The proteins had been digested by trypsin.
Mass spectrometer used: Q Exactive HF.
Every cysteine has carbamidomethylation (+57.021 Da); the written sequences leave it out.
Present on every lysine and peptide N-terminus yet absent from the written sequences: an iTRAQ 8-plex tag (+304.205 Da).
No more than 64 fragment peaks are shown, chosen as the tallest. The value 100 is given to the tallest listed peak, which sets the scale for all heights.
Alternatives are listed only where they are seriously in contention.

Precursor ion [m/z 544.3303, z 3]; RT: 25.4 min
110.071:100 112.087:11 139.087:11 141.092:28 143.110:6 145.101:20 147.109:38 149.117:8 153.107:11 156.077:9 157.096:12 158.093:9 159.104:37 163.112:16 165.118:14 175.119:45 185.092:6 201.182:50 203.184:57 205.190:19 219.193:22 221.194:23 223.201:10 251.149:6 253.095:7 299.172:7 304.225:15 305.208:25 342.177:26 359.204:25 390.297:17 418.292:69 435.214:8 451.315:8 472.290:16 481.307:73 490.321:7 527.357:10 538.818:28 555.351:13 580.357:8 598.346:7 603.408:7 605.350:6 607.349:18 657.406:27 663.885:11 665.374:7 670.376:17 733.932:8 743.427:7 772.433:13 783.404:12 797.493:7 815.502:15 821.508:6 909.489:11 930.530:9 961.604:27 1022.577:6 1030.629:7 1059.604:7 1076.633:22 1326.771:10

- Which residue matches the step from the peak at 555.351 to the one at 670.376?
  The gap equals 115.025 and corresponds to asparagine (N) with deamidation, which has a residue mass of 115.027.

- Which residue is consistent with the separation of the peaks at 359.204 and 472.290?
  The residue matching the gap of 113.086 is leucine or isoleucine (L/I), residue mass 113.084.

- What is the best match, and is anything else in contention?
  LHN(+0.98)GKLPSR
Match probability: 99%

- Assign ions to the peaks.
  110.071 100 imm(H)
112.087 11 imm(R-NH3)
139.087 11 ?
141.092 28 ?
143.110 6 ?
145.101 20 ?
147.109 38 ?
149.117 8 ?
153.107 11 ?
156.077 9 ?
157.096 12 int(PS-CO)
158.093 9 y(1)-NH3
159.104 37 ?
163.112 16 ?
165.118 14 ?
175.119 45 y(1)
185.092 6 int(PS)
201.182 50 ?
203.184 57 ?
205.190 19 ?
219.193 22 ?
221.194 23 ?
223.201 10 ?
251.149 6 ?
253.095 7 ?
299.172 7 ?
304.225 15 ?
305.208 25 ?
342.177 26 y(3)-NH3
359.204 25 y(3)
390.297 17 a(1)
418.292 69 b(1)
435.214 8 ?
451.315 8 ?
472.290 16 y(4)
481.307 73 y(6)(2+)
490.321 7 ?
527.357 10 a(2)
538.818 28 y(7)(2+)
555.351 13 b(2)
580.357 8 b(5)(2+)
598.346 7 y(8)-H2O(2+)
603.408 7 int(GKL)
605.350 6 int(N(+0.98)GK)
607.349 18 y(8)(2+)
657.406 27 ?
663.885 11 ?
665.374 7 ?
670.376 17 b(3)
733.932 8 ?
743.427 7 ?
772.433 13 ?
783.404 12 ?
797.493 7 ?
815.502 15 ?
821.508 6 ?
909.489 11 ?
930.530 9 ?
961.604 27 y(6)
1022.577 6 ?
1030.629 7 ?
1059.604 7 y(7)-NH3
1076.633 22 y(7)
1326.771 10 ?

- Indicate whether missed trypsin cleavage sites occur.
  1, C-terminal to K5.